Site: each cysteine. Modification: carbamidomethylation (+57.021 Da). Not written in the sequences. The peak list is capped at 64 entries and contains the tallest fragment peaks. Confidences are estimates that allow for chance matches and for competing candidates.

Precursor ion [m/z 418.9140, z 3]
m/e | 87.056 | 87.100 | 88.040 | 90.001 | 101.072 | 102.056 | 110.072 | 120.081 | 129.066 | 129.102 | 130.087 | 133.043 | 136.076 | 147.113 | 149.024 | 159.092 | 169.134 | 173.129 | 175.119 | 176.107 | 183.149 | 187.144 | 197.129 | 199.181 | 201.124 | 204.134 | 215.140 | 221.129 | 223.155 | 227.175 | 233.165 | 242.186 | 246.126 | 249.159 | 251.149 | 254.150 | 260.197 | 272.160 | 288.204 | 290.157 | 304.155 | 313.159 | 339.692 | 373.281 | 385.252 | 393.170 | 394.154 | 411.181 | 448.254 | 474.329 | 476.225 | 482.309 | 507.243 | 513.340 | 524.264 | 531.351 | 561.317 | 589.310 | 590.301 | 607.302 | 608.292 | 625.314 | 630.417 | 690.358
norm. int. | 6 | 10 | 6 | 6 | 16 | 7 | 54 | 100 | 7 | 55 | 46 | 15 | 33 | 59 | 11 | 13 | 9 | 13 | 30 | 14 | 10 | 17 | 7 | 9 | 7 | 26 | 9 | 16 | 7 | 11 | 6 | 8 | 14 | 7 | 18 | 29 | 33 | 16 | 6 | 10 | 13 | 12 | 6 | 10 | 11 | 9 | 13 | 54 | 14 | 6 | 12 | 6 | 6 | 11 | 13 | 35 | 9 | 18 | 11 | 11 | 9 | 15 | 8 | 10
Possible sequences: {"CLHLTVGTLLK": "99%"}
Modifications: only the fixed ones | Molecular formula: C56H99N15O15S | Precursor error: +2.9 ppm | Intensity explained: 57% | Bonds covered: 8 of 10 | Precursor neutral mass: 1253.720 Da | Residues whose order the peaks leave open: C1-H3
Peak annotations:
immonium H 110.07
y1-H2O+ 129.10
y1-NH3+ 130.09
a1+ 133.04
y1+ 147.11
int. TV-CO 173.13
y3++ 187.14
int. LT-H2O 197.13
int. LL-CO 199.18
int. TV 201.12
int. LT 215.14
int. LH-CO 223.16
int. LL 227.18
y2-H2O+ 242.19
a2+ 246.13
int. LH 251.15
int. GTL-H2O 254.15
y2+ 260.20
int. GTL 272.16
b5-H2O++ 304.16
b5++ 313.16
y3+ 373.28
b3-H2O+ 393.17
b3+ 411.18
y4+ 474.33
y5-H2O+ 513.34
b4+ 524.26
y5+ 531.35
b5-H2O+ 607.30
b5+ 625.31
y6+ 630.42

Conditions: Peptides were produced with trypsin as the protease. The experiment used HCD for fragmentation.